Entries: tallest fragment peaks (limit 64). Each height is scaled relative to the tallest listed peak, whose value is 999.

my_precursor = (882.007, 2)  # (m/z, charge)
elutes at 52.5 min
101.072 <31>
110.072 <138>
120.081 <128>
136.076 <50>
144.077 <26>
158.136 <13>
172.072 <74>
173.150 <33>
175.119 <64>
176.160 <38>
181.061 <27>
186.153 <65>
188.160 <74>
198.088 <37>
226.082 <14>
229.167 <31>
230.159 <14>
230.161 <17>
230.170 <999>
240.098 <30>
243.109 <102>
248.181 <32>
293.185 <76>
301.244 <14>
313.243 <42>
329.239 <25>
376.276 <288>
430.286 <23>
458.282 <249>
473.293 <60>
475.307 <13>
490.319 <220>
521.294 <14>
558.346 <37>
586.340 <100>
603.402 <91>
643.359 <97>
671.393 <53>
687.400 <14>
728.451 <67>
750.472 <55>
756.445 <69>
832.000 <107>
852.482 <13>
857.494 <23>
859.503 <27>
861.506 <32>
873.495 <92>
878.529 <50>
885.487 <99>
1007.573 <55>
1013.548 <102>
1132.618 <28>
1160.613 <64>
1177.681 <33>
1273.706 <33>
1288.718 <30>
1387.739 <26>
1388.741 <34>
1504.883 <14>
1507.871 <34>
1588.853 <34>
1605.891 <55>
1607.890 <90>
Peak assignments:
- y(1) +K[+229.1629], 376.28
- y(2) +N, 490.32
- y(3) +I, 603.40
- y(4) +F, 750.47
- y(5) +Q, 878.53
- y(6) +E, 1007.57
- y(8) +GL, 1177.68
- b(1) +[+229.1629]-K[+100.0160], 458.28
- b(2) +Q, 586.34
- b(3) +G, 643.36
- b(4) +L, 756.45
- b(5) +E, 885.49
- b(6) +Q, 1013.55
- b(7) +F, 1160.61
- b(8) +I, 1273.71
- b(9) +N, 1387.74
- y(2)-NH3, 473.29
- y(5)-NH3, 861.51
- y(9)-NH3, 1288.72
- a(1), 430.29
- a(2), 558.35
- a(4), 728.45
- a(5), 857.49
- a(7), 1132.62
- prec-NH3^2, 873.50
- Q immonium, 101.07
- F immonium, 120.08
- cleaved tag, 230.17
- b(9) 13C, 1388.74
ID: [+229.1629]-K[+100.0160]QGLEQFINK[+229.1629] (probable)
Modifications: a TMT 6/10/11-plex tag on the N-terminus, succinylation on K1 and a TMT 6/10/11-plex tag on K10
Calculated monoisotopic mass: 1762.0031 Da
Protein match: Sorting nexin-3 (Snx3, O70492)
Protein positions: 119-128
Order not shown by the fragments: none

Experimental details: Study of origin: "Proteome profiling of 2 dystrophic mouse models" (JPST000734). In terms of species, the sample is from Mus musculus. Experimental condition: strain: C57BL/6 background; material: tibialis anterior muscle; health: mixed: healthy and Duchenne muscular dystrophy models; time: 16 weeks of age; multiplexed genotypes: wild type, mdx, mdx52 (3 mice each); fraction: IEF fraction 50. Protease: trypsin. Fragmentation: HCD; instrument: Q Exactive.